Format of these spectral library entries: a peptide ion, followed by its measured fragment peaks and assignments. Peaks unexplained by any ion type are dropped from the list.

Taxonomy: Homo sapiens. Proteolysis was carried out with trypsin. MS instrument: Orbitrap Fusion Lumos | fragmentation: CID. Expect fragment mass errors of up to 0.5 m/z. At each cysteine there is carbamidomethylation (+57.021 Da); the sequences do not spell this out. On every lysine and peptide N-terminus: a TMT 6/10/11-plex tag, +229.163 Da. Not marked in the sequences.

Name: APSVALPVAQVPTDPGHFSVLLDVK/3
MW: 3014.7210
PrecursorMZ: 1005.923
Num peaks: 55
301.2 6 b1
376.2 16 y1
433.4 8 b7^2
475.3 49 y2
476.2 12 y2 13C
482.8 9 b8^2
518.4 9 b9^2
584.3 11 b4
590.3 26 y3
591.3 4 y3 13C
632.0 13 b11^2
644.0 6 y9^2
655.4 32 b5
656.4 10 b5 13C
703.4 29 y4
704.3 9 y4 13C
720.9 74 y11^2
768.4 100 b6
769.4 44 b6 13C
816.5 30 y5
817.5 13 y5 13C
868.5 7 y14-18^2
877.7 96 y14^2
915.5 10 y6
927.2 21 y15^2
934.2 23 b17^2
964.5 11 b8
965.5 8 b8 13C
1026.7 7 y17^2
1035.6 12 b9
1036.7 10 b9 13C
1051.3 13 b19^2
1091.7 6 b20-18^2
1100.9 12 b20^2
1124.8 26 y19^2
1149.7 28 y8
1150.6 16 y8 13C
1157.4 15 b21^2
1163.6 21 b10
1164.6 17 b10 13C
1213.8 15 b22^2
1216.8 5 y21^2
1262.7 81 b11
1263.7 44 b11 13C
1271.1 18 b23^2
1286.7 7 y9
1287.7 4 y9 13C
1321.1 25 b24^2
1358.5 47 y24^2
1440.8 41 y11
1441.8 32 y11 13C
1575.8 83 b14
1576.8 80 b14 13C
1753.9 54 y14
1754.9 62 y14 13C
Assignment confidence: very strong, 99%

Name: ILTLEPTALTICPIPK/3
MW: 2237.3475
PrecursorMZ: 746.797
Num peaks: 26
342.2 3 y4^2
376.2 6 y1
422.2 12 y5^2
473.3 28 y2
474.3 3 y2 13C
633.0 22 b10-18^2
642.0 13 b10^2
683.5 37 y4
684.4 12 y4 13C
689.6 100 b11-18^2
698.6 14 b11^2
778.5 17 b12^2
799.5 6 b5
800.6 2 b5 13C
843.5 35 y5
844.5 12 y5 13C
883.7 18 b14^2
956.6 3 y6
957.5 2 y6 13C
1068.5 2 b8
1181.6 5 b9
1282.8 2 b10
1395.8 11 b11
1396.9 4 b11 13C
1555.8 2 b12
1556.9 2 b12 13C
Assignment confidence: very strong, 99%

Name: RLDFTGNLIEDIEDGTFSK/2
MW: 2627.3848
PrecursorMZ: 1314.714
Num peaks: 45
463.3 3 y2
597.4 2 b3-17
610.4 4 y3
614.4 15 b3
615.4 2 b3 13C
750.5 4 y5-18
761.4 2 b4
768.4 68 y5
769.4 6 y5 13C
883.5 9 y6
884.5 3 y6 13C
919.5 3 b6
994.5 3 y7-18
1012.4 4 y7
1033.5 3 b7
1107.6 6 y8-18
1125.6 47 y8
1126.6 7 y8 13C
1146.6 3 b8
1240.6 15 y9
1259.7 9 b9
1260.8 2 b9 13C
1305.7 5 precursor-18^2
1369.6 6 y10
1370.6 2 y10 13C
1388.7 15 b10
1389.8 2 b10 13C
1482.7 3 y11
1485.9 3 b11-18
1486.7 3 b11-17
1503.8 59 b11
1504.7 11 b11 13C
1595.7 4 y12
1616.8 5 b12
1617.9 2 b12 13C
1709.8 2 y13
1745.8 12 b13
1746.8 4 b13 13C
1766.9 2 y14
1842.9 4 b14-18
1843.9 6 b14-17
1849.9 2 y15-18
1860.9 100 b14
1861.9 21 b14 13C
1996.9 4 y16-18
Assignment confidence: very strong, 99%

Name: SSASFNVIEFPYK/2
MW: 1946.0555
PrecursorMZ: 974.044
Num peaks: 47
376.2 27 y1 or a2
404.2 6 b2
447.2 3 a3
457.2 3 b3-18
475.2 11 b3
534.3 3 a4
539.3 5 y2
544.3 4 b4-18
562.3 13 b4
618.4 4 y3-18
636.4 100 y3
637.3 11 y3 13C
691.3 7 b5-18
709.4 13 b5
783.4 77 y4
784.4 7 y4 13C
823.4 33 b6
824.4 6 b6 13C
894.5 17 y5-18 or a7
912.5 44 y5
913.4 6 y5 13C
922.5 68 b7
923.5 11 b7 13C
965.2 34 precursor-18^2
1025.5 45 y6
1026.5 9 y6 13C
1035.6 47 b8
1036.6 6 b8 13C
1124.6 12 y7
1125.7 4 y7 13C
1136.6 6 a9
1164.5 94 b9
1165.5 15 b9 13C
1238.7 18 y8
1239.8 5 y8 13C
1283.7 14 a10
1293.6 4 b10-18
1294.6 4 b10-17
1311.7 92 b10
1312.6 18 b10 13C
1385.7 15 y9
1386.7 5 y9 13C
1472.8 14 y10
1473.7 4 y10 13C
1571.7 12 b12
1572.7 3 b12 13C
1630.8 6 y12
Assignment confidence: very strong, 99%

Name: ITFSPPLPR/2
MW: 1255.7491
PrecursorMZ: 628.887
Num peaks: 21
255.1 19 y2-17
272.2 10 y2
315.3 25 a1
343.2 34 b1
444.3 14 b2
563.3 9 a3
579.3 54 y5
580.4 7 y5 13C
591.4 23 b3
620.0 37 precursor-18^2
660.4 25 b4-18
661.3 8 b4-18 13C
666.4 36 y6
678.4 43 b4
679.3 7 b4 13C
813.5 26 y7
814.4 7 y7 13C
914.5 100 y8
915.5 17 y8 13C
985.6 49 b7
986.5 8 b7 13C
Assignment confidence: very strong, 98%